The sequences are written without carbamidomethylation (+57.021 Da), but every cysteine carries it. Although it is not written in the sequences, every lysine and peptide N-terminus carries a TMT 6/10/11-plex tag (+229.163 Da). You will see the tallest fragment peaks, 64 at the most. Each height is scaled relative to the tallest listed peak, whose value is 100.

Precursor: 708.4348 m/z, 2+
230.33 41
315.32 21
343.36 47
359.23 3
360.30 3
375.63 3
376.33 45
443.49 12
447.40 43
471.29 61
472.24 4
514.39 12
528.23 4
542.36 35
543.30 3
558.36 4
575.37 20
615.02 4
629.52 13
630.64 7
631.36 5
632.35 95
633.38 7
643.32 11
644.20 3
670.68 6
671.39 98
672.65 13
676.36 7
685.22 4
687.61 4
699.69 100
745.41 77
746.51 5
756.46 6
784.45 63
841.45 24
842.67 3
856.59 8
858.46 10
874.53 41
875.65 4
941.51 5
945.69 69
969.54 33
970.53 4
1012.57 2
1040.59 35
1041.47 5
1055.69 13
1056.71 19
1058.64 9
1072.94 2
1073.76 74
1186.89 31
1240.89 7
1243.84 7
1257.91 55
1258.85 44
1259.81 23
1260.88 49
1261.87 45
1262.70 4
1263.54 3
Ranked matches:
* LQAELGQAK 99%
Modified residues: only the fixed ones
Molecular formula: C57[13C]8H112N14[15N]2O18
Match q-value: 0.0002
Source protein: RhoGEF domain (PAPYR_6273, A0ABQ8UHZ3)
Location: 7-15
Peak labels:
230.33 41 n/a
315.32 21 a1
343.36 47 b1
359.23 3 y1-NH3
360.30 3 n/a
375.63 3 n/a
376.33 45 y1
443.49 12 n/a
447.40 43 y2
471.29 61 b2
472.24 4 b2 iso1
514.39 12 a3
528.23 4 n/a
542.36 35 b3
543.30 3 b3 iso1
558.36 4 y3-NH3
575.37 20 y3
615.02 4 n/a
629.52 13 n/a
630.64 7 n/a
631.36 5 n/a
632.35 95 y4
633.38 7 y4 iso1
643.32 11 a4
644.20 3 n/a
670.68 6 n/a
671.39 98 b4
672.65 13 n/a
676.36 7 n/a
685.22 4 n/a
687.61 4 n/a
699.69 100 prec-H2O 2+
745.41 77 y5
746.51 5 y5 iso1
756.46 6 a5
784.45 63 b5
841.45 24 b6
842.67 3 n/a
856.59 8 y6-H2O
858.46 10 n/a
874.53 41 y6
875.65 4 y6 iso1
941.51 5 a7
945.69 69 y7
969.54 33 b7
970.53 4 b7 iso1
1012.57 2 a8
1040.59 35 b8
1041.47 5 b8 iso1
1055.69 13 y8-H2O
1056.71 19 n/a
1058.64 9 n/a
1072.94 2 n/a
1073.76 74 y8
1186.89 31 n/a
1240.89 7 n/a
1243.84 7 n/a
1257.91 55 n/a
1258.85 44 n/a
1259.81 23 n/a
1260.88 49 n/a
1261.87 45 n/a
1262.70 4 n/a
1263.54 3 n/a

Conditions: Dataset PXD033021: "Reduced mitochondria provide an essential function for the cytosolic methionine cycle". Sample species: Paratrimastix pyriformis. Sample conditions: material: cells; tmt channels: differential centrifugation subcellular fractions (LOPIT). Proteolysis: trypsin. The peptide ions were fragmented by CID; the mass spectrometer was Orbitrap Fusion. Fragment masses are of low resolution, good to about 0.5 m/z.